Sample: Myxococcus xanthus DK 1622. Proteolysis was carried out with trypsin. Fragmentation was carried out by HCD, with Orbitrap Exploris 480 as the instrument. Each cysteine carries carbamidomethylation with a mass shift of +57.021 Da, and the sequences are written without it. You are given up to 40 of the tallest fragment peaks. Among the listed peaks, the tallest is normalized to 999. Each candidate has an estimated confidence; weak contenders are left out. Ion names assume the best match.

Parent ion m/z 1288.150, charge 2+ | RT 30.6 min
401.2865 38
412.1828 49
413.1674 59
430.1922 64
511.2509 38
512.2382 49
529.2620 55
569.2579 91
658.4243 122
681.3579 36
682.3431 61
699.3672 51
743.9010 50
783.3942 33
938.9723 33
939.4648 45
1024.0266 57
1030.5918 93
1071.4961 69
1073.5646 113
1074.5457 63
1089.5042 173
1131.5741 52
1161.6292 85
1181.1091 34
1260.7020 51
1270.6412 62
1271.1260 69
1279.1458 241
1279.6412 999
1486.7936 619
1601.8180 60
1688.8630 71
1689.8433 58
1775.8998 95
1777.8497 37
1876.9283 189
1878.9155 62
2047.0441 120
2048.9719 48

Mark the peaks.
401.2865: y3, 412.1828: b4-H2O, 413.1674: b4-NH3, 430.1922: b4, 511.2509: b5-H2O, 512.2382: b5-NH3, 529.2620: b5, 569.2579: b6-NH3, 658.4243: y5, 681.3579: b7-H2O, 682.3431: b7-NH3, 699.3672: b7, 743.9010: y13++, 783.3942: b8-NH3, 938.9723: y17++, 1024.0266: y19++, 1030.5918: y9, 1071.4961: b11-H2O, 1073.5646: y20++, 1089.5042: b11, 1161.6292: y10, 1260.7020: y11, 1279.1458: precursor-H2O++, 1279.6412: precursor-NH3++, 1486.7936: y13, 1601.8180: y14, 1688.8630: y15, 1775.8998: y16, 1876.9283: y17, 2047.0441: y19

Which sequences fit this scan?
{"QSVDVGITSSDPEVMGSLDKELIR": "99%"}

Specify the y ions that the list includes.
y3, y5, y9, y10, y11, y13, y14, y15, y16, y17, y19 and y20.